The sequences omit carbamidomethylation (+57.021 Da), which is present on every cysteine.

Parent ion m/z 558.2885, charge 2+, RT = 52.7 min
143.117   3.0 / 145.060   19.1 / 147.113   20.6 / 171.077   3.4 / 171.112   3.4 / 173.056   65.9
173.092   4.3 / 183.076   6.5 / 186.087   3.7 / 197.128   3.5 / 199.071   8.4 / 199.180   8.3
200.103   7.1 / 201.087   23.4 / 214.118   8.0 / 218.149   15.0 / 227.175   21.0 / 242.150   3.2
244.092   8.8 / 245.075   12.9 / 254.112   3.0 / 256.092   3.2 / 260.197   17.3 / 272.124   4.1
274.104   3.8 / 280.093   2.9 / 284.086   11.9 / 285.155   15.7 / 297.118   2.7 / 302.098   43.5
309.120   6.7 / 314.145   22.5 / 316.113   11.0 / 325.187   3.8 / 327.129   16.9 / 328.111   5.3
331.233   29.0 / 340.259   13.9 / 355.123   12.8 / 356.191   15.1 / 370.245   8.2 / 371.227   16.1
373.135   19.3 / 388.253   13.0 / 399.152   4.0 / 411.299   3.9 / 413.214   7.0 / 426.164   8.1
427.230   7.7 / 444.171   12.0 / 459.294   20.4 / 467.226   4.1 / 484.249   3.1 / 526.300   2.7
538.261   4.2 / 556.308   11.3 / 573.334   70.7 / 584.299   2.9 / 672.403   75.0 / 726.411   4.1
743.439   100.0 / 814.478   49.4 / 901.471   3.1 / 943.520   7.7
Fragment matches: 147.113 is y1 +K; 260.197 is y2 +L; 388.253 is y3 +Q; 459.294 is y4 +A; 573.334 is y5 +N; 672.403 is y6 +V; 743.439 is y7 +A; 814.478 is y8 +A; 943.520 is y9 +E; 173.056 is b2 +GD; 302.098 is b3 +E; 373.135 is b4 +A; 444.171 is b5 +A; 370.245 is y3-H2O; 371.227 is y3-NH3; 556.308 is y5-NH3; 726.411 is y7-NH3; 284.086 is b3-H2O; 355.123 is b4-H2O; 426.164 is b5-H2O; 145.060 is a2; 274.104 is a3; 143.117 is int(AV-CO); 171.112 is int(AV); 173.092 is int(EA-CO); 183.076 is int(EA-H2O); 186.087 is int(NA); 200.103 is int(AQ); 201.087 is int(EA); 214.118 is int(VN); 242.150 is int(QL); 245.075 is int(DE); 254.112 is int(EAA-H2O); 272.124 is int(EAA); 285.155 is int(AVN); 314.145 is int(NAQ); 316.113 is int(DEA); 356.191 is int(AAVN); 413.214 is int(VNAQ); 427.230 is int(NAQL)
Best candidate: GDEAAVNAQLK
Confidence: secure, 99%
PTMs: none | Formula: C46H78N14O18 | Explained intensity: 81% | Backbone bonds with an ion: 9 of 10 | Neutral mass: 1114.562 Da

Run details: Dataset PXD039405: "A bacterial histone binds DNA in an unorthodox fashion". Recorded for this sample: organism: Bdellovibrio bacteriovorus; material: cells; extract: whole cell extract; method: Q Exactive, HCD, 120 min gradient. Digestion of the proteins employed trypsin. Precursors were fragmented using HCD.